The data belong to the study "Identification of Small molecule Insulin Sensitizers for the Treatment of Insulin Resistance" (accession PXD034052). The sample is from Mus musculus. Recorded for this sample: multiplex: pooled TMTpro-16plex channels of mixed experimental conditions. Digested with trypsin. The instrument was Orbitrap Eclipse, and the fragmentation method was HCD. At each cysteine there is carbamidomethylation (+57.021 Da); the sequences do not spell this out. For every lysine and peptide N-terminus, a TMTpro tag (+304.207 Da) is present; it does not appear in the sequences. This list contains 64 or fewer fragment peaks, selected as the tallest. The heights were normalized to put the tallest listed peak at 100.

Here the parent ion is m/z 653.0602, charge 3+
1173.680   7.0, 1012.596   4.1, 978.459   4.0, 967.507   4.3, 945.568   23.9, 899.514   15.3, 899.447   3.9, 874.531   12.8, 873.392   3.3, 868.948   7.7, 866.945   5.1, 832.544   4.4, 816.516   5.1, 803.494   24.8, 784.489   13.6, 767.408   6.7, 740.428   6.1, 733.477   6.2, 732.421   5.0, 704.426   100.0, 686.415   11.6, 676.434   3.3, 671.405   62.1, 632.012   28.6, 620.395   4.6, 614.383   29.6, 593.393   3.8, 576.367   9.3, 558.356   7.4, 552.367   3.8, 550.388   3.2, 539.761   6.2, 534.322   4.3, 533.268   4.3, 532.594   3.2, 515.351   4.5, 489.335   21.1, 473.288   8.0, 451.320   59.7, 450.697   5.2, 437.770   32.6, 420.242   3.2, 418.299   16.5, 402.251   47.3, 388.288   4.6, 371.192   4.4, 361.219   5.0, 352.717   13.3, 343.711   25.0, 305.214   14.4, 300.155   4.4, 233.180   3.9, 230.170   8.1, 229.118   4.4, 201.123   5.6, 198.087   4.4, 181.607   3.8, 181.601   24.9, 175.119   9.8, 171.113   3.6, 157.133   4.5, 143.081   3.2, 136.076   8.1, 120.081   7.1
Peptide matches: {"IASQVAALDLGYK": "secure"}
Modifications: only the fixed ones
Theoretical neutral mass: 1956.1541 Da
Mass error: +2.4 ppm
Intensity explained: 58%
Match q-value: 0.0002
Species: Mus musculus
Order not fixed by the main ion series: none
Annotation:
704.426	b4+
671.405	y3+
451.320	y1+
614.383	y2+
803.494	b5+
945.568	b7+
489.335	b2+
418.299	b1+
899.514	y5+
305.214	intact tag
784.489	y4+
874.531	b6+
686.415	b4-H2O+
576.367	b3+
136.076	imm. Y
558.356	b3-H2O+
1173.680	b9+
201.123	int(LD-CO)
371.192	int(AALD)
300.155	int(ALD)
229.118	int(LD)
1012.596	y6+
171.113	int(VA)
676.434	a4+
143.081	int(AA)